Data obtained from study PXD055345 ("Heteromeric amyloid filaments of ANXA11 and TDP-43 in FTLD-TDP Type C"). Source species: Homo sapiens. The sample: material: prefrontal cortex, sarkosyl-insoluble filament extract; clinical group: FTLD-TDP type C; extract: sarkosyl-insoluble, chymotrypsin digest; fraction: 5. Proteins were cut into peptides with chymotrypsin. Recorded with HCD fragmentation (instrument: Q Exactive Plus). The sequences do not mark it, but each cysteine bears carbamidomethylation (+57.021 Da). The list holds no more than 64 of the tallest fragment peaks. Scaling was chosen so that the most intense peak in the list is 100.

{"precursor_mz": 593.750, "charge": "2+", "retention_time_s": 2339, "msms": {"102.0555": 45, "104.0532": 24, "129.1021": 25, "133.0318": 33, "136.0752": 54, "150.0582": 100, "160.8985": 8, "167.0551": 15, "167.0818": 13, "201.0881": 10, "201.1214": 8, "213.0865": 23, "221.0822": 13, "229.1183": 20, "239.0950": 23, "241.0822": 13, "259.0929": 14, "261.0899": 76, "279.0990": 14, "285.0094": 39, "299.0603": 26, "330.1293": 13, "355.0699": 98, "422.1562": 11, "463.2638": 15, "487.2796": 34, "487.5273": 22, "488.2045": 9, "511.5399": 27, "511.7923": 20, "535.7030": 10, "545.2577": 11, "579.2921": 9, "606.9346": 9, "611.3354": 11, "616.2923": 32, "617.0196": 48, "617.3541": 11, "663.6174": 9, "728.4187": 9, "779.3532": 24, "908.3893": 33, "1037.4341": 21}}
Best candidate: KSAEEAYEEM, probability 99%
Elemental formula: C49H75N11O21S
Monoisotopic mass: 1185.4860 Da
Matched intensity: 42%
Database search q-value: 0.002
Residues whose order the peaks leave open: K1-E5
Assignments: 102.0555: immonium E | 104.0532: immonium M | 136.0752: immonium Y | 150.0582: y(1) | 261.0899: y(2)-H2O | 279.0990: y(2) | 330.1293: internal AEE | 422.1562: internal YEE | 545.2577: b(5) | 616.2923: b(6) | 779.3532: b(7) | 908.3893: b(8) | 1037.4341: b(9)